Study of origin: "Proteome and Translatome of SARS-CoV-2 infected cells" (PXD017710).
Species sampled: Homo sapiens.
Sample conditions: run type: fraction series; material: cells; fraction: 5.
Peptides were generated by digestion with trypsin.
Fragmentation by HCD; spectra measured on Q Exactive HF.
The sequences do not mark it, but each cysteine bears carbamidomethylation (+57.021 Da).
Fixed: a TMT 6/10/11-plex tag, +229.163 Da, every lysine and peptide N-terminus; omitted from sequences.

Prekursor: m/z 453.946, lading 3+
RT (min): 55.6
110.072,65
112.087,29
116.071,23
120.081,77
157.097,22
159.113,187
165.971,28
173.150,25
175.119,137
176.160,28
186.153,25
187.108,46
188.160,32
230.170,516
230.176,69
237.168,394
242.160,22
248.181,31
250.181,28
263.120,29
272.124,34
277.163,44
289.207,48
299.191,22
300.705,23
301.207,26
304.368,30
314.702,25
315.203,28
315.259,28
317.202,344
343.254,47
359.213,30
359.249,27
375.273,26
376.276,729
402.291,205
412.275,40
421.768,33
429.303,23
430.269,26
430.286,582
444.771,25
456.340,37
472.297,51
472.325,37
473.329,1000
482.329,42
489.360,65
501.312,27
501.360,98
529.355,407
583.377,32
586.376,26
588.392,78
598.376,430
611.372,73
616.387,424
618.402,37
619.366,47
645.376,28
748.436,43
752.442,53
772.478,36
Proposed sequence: SIVSVGDPK
How sure: 99%
Alternative assignments: none
Modifications: only the fixed ones | Chemical formula: C55[13C]8H108N12[15N]2O18 | Share of listed intensity explained: 77%
Annotated peaks:
110.072,65 (none)
112.087,29 (none)
116.071,23 (none)
120.081,77 (none)
157.097,22 (int(VG))
159.113,187 (int(VS-CO))
165.971,28 (none)
173.150,25 (none)
175.119,137 (none)
176.160,28 (none)
186.153,25 (none)
187.108,46 (int(VS))
188.160,32 (none)
230.170,516 (whole tag)
230.176,69 (none)
237.168,394 (y2²⁺)
242.160,22 (none)
248.181,31 (none)
250.181,28 (none)
263.120,29 (none)
272.124,34 (int(VGD))
277.163,44 (none)
289.207,48 (a1)
299.191,22 (none)
300.705,23 (none)
301.207,26 (none)
304.368,30 (none)
314.702,25 (none)
315.203,28 (none)
315.259,28 (none)
317.202,344 (b1)
343.254,47 (none)
359.213,30 (none)
359.249,27 (y1-NH3)
375.273,26 (none)
376.276,729 (y1)
402.291,205 (a2)
412.275,40 (b2-H2O)
421.768,33 (none)
429.303,23 (none)
430.269,26 (none)
430.286,582 (b2)
444.771,25 (none)
456.340,37 (none)
472.297,51 (none)
472.325,37 (none)
473.329,1000 (y2)
482.329,42 (none)
489.360,65 (none)
501.312,27 (none)
501.360,98 (a3)
529.355,407 (b3)
583.377,32 (none)
586.376,26 (none)
588.392,78 (a4)
598.376,430 (b4-H2O)
611.372,73 (none)
616.387,424 (b4)
618.402,37 (none)
619.366,47 (none)
645.376,28 (y4)
748.436,43 (none)
752.442,53 (none)
772.478,36 (b6)